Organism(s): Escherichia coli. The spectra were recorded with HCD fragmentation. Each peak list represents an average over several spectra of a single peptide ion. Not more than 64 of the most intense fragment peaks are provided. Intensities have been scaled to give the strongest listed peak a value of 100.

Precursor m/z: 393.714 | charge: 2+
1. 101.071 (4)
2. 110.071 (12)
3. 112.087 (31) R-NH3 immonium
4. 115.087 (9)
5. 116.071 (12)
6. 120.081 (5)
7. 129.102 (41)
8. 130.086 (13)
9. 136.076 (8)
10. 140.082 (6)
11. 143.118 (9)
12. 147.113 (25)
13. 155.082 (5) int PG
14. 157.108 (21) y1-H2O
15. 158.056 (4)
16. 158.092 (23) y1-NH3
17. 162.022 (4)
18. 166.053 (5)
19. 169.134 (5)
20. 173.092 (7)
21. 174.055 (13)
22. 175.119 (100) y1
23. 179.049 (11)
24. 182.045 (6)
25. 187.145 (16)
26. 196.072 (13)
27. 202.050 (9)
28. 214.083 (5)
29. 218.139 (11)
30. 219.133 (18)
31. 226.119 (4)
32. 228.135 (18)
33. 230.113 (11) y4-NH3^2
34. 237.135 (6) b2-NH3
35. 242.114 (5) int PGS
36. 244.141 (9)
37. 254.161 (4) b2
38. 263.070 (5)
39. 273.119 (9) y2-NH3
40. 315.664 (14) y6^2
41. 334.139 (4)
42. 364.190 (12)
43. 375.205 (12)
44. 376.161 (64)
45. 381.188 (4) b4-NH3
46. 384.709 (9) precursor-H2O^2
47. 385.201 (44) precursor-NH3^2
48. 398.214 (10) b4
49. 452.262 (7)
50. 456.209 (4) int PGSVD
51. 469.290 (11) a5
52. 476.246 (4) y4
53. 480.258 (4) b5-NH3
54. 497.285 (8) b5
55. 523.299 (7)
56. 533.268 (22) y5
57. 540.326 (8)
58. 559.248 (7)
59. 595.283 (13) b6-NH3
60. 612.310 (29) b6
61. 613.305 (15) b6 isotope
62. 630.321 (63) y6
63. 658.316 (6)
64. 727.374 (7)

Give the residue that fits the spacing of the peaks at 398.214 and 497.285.
The observed gap, 99.071, agrees with the residue mass of valine (V), 99.068.

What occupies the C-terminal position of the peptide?
Arginine (R)

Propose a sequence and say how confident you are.
1) RPGSVDR: 99%